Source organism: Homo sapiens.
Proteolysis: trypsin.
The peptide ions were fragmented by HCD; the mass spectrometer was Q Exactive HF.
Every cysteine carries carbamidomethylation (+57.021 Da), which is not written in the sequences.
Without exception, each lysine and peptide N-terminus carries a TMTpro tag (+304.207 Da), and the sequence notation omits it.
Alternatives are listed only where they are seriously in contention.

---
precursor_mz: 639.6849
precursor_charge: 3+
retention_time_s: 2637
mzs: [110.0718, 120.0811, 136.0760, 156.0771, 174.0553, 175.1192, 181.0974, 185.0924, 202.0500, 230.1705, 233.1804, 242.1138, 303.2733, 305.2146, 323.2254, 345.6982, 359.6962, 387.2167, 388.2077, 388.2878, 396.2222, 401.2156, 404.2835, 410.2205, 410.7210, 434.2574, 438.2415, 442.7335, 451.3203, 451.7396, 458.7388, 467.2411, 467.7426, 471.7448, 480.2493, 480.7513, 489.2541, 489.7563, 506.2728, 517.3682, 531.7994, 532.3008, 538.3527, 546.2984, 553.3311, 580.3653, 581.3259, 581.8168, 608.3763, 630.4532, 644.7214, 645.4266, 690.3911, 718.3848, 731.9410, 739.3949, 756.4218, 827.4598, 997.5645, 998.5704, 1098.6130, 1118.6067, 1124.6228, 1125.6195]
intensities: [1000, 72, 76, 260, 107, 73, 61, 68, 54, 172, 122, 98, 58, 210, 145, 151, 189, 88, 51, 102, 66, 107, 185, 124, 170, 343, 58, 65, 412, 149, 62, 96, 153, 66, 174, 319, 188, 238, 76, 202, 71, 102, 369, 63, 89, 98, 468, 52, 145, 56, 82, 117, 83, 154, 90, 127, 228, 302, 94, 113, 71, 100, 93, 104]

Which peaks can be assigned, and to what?
y1 +K 451.32 | y2 +S 538.35 | y3 +W[Dioxidation] 756.42 | y4 +A 827.46 | y6 +GL 997.56 | y7 +T 1098.61 | b1 +E 434.26 | b2 +F 581.33 | b3 +H 718.38 | b3++ 359.70 | b4++ +T 410.22 | b6++ +TG 489.25 | y3-NH3 739.39 | b4-H2O++ 401.22 | b5-H2O++ 451.74 | b6-H2O++ 480.25 | a2 553.33 | a3 690.39 | Imm-H 110.07 | Imm-F 120.08 | cleaved tag 305.21 | y6 isotope 998.57

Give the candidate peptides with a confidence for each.
EFHTTGLAW[Dioxidation]SK - very likely, 90%

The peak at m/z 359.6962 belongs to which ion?
Assignment for m/z 359.6962: b3++, i.e. the first 3 residues (EFH), charge 2+.